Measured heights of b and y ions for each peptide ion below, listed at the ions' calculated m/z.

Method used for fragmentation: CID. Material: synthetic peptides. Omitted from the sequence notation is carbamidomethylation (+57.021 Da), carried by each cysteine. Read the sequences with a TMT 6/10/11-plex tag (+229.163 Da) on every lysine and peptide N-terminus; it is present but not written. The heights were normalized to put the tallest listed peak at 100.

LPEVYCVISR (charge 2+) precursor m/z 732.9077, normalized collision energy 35
343.254 34 b1
474.303 2 y4
561.784 3 y9++
569.350 8 b3
634.334 2 y5
668.418 6 b4
797.397 5 y6
831.481 4 b5
896.466 9 y7
991.512 4 b6
1025.508 2 y8
1090.580 6 b7
1122.561 100 y9
1203.665 4 b8
1290.697 3 b9

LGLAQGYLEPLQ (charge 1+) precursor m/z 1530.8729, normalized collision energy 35
513.360 3 b3
584.397 5 b4
712.456 11 b5
769.477 10 b6
932.540 28 b7
1045.624 30 b8
1174.667 100 b9
1271.720 5 b10
1384.804 20 b11

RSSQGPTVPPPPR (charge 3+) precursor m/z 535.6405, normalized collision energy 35
175.119 4 y1
233.642 6 y4++
272.172 3 y2
280.671 2 b3++
282.169 26 y5++
344.701 4 b4++
369.224 11 y3
373.211 9 b5++
421.738 8 b6++
430.753 5 y8++
459.264 3 y9++
466.277 28 y4
472.262 56 b7++
473.303 8 b2
521.796 64 b8++
523.293 13 y10++
560.335 2 b3
563.330 100 y5
566.809 1 y11++
570.322 16 b9++
610.325 2 y12++
618.849 10 b10++
662.398 7 y6
667.375 7 b11++
688.394 6 b4
715.901 7 b12++
745.415 4 b5
763.446 3 y7
860.499 4 y8
917.520 2 y9
943.516 4 b7
1042.584 11 b8

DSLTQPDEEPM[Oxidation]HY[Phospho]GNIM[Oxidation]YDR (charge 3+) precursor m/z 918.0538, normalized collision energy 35
290.146 2 y2
345.197 6 b1
432.229 4 b2
453.209 6 y3
545.313 10 b3
600.245 19 y4
632.744 13 y9++
646.361 14 b4
706.262 8 y10++
713.329 11 y5
754.789 100 y11++
774.419 68 b5
813.369 9 b12++
819.310 4 y12++
827.372 4 y6
871.472 5 b6
883.831 7 y13++
884.393 29 y7
934.884 7 b13++
941.345 5 y14++
963.395 5 b14++
986.499 68 b7
989.871 30 y15++
1020.416 11 b15++
1053.900 2 y16++
1076.958 12 b16++
1104.424 4 y17++
1115.542 28 b8
1127.423 13 y8
1150.476 10 b17++
1160.966 1 y18++
1204.482 6 y19++
1232.008 4 b18++
1244.584 93 b9
1264.482 7 y9
1289.521 27 b19++
1341.637 1 b10
1411.517 1 y10
1488.673 3 b11
1508.570 4 y11

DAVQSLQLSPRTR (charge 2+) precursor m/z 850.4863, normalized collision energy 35
345.197 8 b1
416.234 6 b2
515.303 7 b3
529.320 8 y4
616.353 3 y5
643.361 7 b4
678.391 100 y12++
712.907 7 b11++
729.437 2 y6
730.393 4 b5
763.430 10 b12++
857.495 1 y7
970.579 2 y8
971.536 8 b7
1057.611 3 y9
1084.620 6 b8
1171.652 6 b9
1185.670 2 y10
1355.775 3 y12
1424.806 1 b11
1525.854 3 b12